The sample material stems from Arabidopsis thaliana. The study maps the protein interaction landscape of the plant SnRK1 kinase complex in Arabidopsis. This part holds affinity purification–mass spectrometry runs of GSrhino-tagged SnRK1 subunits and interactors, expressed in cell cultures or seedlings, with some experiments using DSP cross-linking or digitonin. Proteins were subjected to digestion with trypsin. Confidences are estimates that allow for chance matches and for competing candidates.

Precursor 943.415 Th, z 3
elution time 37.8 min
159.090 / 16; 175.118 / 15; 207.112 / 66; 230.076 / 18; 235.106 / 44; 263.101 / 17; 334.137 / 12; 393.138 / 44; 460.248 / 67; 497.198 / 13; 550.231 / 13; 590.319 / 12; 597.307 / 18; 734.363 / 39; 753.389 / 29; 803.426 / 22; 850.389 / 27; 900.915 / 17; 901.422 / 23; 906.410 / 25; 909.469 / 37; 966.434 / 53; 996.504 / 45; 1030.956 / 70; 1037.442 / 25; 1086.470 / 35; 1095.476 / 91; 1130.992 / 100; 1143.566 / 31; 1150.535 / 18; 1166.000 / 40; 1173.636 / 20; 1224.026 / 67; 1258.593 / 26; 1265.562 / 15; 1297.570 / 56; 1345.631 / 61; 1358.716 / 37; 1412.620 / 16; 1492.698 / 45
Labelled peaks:
1130.992	y20 2+
1095.476	y19 2+
1030.956	y18 2+
1224.026	y22 2+
460.248	y4
207.112	a2
1297.570	y23 2+
966.434	y17 2+
235.106	b2
734.363	y6
1086.470	y19-H2O 2+
850.389	y15 2+
906.410	y8
1037.442	y9
901.422	y16 2+ isotope
1150.535	y10
597.307	y5
900.915	y16 2+
263.101	int FD
1412.620	y12
1265.562	y11
175.118	y1
550.231	b5-H2O
497.198	b4
334.137	int FDA
Likeliest peptide: SFFDAAEEMTSSLFDIMGDHHPSTR
ID confidence: 0.99
Backbone bonds with an ion: 18 of 24